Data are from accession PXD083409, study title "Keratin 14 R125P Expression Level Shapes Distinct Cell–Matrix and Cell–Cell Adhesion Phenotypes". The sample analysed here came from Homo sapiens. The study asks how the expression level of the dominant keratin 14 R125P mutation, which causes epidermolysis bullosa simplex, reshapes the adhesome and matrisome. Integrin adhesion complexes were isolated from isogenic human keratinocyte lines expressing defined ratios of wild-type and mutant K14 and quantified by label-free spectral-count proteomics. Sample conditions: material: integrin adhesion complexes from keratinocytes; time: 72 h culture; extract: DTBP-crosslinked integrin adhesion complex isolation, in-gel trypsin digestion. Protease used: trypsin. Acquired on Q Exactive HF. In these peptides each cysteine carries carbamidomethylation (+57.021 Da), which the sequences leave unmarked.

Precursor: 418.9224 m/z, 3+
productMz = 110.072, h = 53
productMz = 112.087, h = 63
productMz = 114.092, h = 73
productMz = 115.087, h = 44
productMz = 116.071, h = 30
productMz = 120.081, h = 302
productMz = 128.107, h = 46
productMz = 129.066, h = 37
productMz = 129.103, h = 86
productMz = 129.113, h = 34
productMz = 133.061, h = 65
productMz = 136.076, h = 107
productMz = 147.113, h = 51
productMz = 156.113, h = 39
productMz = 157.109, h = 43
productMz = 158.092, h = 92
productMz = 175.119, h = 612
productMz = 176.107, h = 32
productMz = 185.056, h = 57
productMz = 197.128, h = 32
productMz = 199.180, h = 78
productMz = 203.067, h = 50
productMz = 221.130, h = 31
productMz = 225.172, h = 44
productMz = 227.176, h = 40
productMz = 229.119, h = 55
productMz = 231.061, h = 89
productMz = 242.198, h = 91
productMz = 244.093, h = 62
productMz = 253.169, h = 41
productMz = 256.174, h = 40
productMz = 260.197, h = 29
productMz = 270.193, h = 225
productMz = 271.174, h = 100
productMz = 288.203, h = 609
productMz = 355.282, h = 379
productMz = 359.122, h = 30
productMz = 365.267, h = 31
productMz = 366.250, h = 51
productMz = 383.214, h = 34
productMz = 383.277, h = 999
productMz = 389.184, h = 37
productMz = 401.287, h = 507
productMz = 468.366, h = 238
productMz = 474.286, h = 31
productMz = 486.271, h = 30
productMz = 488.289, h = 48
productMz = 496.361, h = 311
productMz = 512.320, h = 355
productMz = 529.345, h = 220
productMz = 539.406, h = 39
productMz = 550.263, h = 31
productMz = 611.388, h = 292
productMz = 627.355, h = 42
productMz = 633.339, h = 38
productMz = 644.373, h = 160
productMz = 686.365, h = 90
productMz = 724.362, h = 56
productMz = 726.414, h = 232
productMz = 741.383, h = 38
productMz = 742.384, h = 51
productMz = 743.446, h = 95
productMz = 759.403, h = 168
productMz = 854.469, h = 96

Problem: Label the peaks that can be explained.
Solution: imm. R-NH3 at 112.087, a1 at 129.113, y1-H2O at 157.109, y1-NH3 at 158.092, y1 at 175.119, internal LL-CO at 199.180, internal DD-CO at 203.067, internal LL at 227.176, internal ID at 229.119, internal DD at 231.061, a2 at 242.198, internal DQ at 244.093, b2-NH3 at 253.169, b2 at 270.193, y2-NH3 at 271.174, y2 at 288.203, a3 at 355.282, internal DDQ at 359.122, b3-H2O at 365.267, b3-NH3 at 366.250, b3 at 383.277, y3 at 401.287, a4 at 468.366, b4 at 496.361, y4-NH3 at 512.320, y4 at 529.345, b5 at 611.388, y5 at 644.373, b6 at 726.414, y6-H2O at 741.383, y6 at 759.403, b7 at 854.469

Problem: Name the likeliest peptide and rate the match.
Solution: RLLIDDQLLR
Chance of being right: 0.99
Next best: none